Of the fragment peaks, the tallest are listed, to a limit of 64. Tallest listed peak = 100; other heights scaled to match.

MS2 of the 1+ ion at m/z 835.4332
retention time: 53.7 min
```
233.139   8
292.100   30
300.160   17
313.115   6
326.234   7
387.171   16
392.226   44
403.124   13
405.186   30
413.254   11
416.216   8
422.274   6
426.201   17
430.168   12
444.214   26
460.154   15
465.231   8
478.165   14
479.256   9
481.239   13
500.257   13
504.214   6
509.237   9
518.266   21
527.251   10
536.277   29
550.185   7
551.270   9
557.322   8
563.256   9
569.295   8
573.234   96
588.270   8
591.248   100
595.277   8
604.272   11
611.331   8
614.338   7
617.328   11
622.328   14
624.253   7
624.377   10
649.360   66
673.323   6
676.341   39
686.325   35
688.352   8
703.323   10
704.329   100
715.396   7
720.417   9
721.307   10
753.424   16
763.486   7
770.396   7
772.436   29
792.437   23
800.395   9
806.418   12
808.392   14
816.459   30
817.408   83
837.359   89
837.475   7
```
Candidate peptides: {"DALGSM[+15.9949]LI": "75%", "EVASGM[+15.9949]IL": "20%"}
Observed mass: 834.426 Da
Interpreted peaks for the first candidate: 292.100 GSM[+15.9949] internal | 300.160 b3 | 392.226 y3 | 405.186 LGSM[+15.9949] internal | 416.216 a5 | 426.201 b5-H2O | 444.214 b5 | 479.256 y4 | 518.266 y5-H2O | 527.251 b6-CH4SO | 536.277 y5 | 563.256 a6 | 573.234 b6-H2O | 591.248 b6 | 649.360 y6 | 676.341 a7 | 686.325 b7-H2O | 704.329 b7 | 720.417 y7 | 817.408 prec-H2O

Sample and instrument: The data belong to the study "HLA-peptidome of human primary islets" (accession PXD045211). Biological source: Homo sapiens. Conditions of this sample: material: pancreatic islets; clinical group: non-diabetic donor; treatment: none (untreated); extract: HLA class I-bound peptides (W6/32 immunoprecipitation). Keep in mind that nobody digested this sample with a protease before measuring it. Spectra from timsTOF SCP.